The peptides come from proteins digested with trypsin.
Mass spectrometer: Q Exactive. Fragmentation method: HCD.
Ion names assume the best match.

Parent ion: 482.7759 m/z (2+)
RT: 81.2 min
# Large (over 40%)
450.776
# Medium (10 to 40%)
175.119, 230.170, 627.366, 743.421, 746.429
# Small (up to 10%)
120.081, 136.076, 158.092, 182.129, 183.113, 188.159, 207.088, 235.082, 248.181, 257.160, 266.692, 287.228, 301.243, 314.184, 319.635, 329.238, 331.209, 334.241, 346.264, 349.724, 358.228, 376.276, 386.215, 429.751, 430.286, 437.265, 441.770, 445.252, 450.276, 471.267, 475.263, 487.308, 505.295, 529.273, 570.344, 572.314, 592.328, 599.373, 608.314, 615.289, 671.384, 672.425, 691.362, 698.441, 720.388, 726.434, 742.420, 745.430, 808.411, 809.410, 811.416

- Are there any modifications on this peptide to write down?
  Yes. On the peptide: a TMT 6/10/11-plex tag on the N-terminus and oxidation on M4.

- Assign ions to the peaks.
  175.119 is y1, 331.209 is y3, 329.238 is b1, 430.286 is b2, 487.308 is b3, 691.362 is b5, 158.092 is y1-NH3, 257.160 is y2-NH3, 314.184 is y3-NH3, 471.267 is y5-CH4SO, 572.314 is y6-CH4SO, 570.344 is b4-CH4SO, 627.366 is b5-CH4SO, 726.434 is b6-CH4SO, 301.243 is a1, 450.776 is p-CH4SO++, 230.170 is intact tag

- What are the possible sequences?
    [TMT6plex]-VTGM[Oxidation]GVR: confident

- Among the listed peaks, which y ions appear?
  y1 and y3.

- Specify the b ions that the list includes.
  b1, b2, b3 and b5.